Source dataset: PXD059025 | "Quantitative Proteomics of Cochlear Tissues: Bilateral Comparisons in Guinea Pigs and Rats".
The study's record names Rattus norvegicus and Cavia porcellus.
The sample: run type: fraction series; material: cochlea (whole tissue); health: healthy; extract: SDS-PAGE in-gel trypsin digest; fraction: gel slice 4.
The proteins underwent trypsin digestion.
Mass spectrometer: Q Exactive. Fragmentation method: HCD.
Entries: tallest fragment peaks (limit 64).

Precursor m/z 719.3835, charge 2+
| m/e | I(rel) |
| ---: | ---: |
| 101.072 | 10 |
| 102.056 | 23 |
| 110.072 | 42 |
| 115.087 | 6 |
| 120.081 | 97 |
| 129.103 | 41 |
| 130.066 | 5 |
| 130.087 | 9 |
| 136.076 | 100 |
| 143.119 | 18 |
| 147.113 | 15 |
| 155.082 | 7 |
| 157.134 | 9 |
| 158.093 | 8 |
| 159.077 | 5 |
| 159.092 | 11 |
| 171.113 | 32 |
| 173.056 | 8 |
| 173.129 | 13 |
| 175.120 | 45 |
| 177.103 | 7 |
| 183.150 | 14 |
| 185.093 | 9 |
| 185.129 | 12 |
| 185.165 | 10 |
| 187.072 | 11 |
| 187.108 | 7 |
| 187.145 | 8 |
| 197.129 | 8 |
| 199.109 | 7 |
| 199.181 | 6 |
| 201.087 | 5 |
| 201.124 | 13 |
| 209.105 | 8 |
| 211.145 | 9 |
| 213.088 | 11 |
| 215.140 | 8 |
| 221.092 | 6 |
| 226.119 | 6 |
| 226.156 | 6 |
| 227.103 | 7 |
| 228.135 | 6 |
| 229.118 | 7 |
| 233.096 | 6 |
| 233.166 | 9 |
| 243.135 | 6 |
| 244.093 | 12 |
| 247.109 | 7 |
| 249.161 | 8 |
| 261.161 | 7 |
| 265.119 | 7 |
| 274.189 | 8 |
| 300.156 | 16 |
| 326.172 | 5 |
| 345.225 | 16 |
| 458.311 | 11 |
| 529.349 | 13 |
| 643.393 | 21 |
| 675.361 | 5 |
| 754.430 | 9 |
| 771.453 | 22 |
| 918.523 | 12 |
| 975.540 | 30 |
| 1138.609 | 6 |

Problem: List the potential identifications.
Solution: LGEYGFQNALAVR, probability 99%

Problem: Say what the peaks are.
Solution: 101.07 Q immonium; 102.06 E immonium; 120.08 F immonium; 136.08 Y immonium; 143.12 a2; 157.13 int. AL-CO; 158.09 y1-NH3; 159.08 int. GE-CO; 171.11 b2; 175.12 y1; 185.13 int. AL; 187.07 int. GE; 221.09 int. YG; 274.19 y2; 300.16 b3; 345.23 y3; 458.31 y4; 529.35 y5; 643.39 y6; 754.43 y7-NH3; 771.45 y7; 918.52 y8; 975.54 y9; 1138.61 y10